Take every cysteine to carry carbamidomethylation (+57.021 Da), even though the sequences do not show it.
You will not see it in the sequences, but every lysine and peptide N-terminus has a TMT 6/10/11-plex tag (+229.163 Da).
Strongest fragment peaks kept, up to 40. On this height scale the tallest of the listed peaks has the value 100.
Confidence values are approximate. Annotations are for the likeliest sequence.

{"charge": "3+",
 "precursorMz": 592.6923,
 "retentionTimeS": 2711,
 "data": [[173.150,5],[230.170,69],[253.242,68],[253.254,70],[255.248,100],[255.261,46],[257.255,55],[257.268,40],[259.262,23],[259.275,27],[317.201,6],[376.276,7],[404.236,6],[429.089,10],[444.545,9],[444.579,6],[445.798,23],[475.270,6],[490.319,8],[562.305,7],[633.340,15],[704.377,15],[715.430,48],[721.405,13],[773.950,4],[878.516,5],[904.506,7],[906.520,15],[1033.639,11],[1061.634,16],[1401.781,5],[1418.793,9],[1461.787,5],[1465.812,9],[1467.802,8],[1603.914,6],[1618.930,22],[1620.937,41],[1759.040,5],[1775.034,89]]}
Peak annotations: 230.170: cleaved tag, 317.201: b1, 376.276: y1, 404.236: b2, 475.270: b3, 490.319: y2, 562.305: b4, 633.340: b5, 704.377: b6, 715.430: y4, 1033.639: a7, 1061.634: b7
Top hit: SSASAAKPQNK, 90%
Mods: only the fixed ones
Formula: C68[13C]12H137N18[15N]3O23
Precursor mass error: +2.3 ppm
Matched intensity: 23%
Backbone bonds with an ion: 9 of 10
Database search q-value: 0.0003
Source protein: Nucleophosmin (A0A3Q2E6E7)
Position in protein: 215-225
Species: Cyprinodon variegatus
Precursor neutral mass: 1775.055 Da

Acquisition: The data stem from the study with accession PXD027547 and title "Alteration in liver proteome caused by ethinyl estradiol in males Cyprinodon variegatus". Sample origin: Cyprinodon variegatus. Peptides were produced with trypsin as the protease. The measurements were made on LTQ Orbitrap Elite.